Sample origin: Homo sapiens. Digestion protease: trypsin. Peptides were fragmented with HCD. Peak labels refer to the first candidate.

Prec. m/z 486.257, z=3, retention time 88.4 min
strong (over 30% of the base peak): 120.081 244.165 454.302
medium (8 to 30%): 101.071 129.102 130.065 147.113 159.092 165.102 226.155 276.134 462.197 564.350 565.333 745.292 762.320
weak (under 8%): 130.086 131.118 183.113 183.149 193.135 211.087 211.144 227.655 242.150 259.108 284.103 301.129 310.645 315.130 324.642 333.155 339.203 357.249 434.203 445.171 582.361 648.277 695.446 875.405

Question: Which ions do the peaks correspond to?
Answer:
147.113  y(1)
244.165  y(2)
357.249  y(3)
454.302  y(4)
227.655  y(4)++
582.361  y(5)
695.446  y(6)
276.134  b(2)
333.155  b(3)
462.197  b(4)
648.277  b(5)
762.320  b(6)
875.405  b(7)
129.102  y(1)-H2O
130.086  y(1)-NH3
226.155  y(2)-H2O
565.333  y(5)-NH3
259.108  b(2)-NH3
445.171  b(4)-NH3
745.292  b(6)-NH3
434.203  a(4)
183.149  int(PL-CO)
211.144  int(PL)
242.150  int(LQ)
301.129  int(WN)
315.130  int(QGE)
339.203  int(LQP)
101.071  imm(Q)
120.081  imm(F)
159.092  imm(W)

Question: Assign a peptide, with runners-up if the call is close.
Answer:
#1 FQGEWNLQPLPK, probability 99%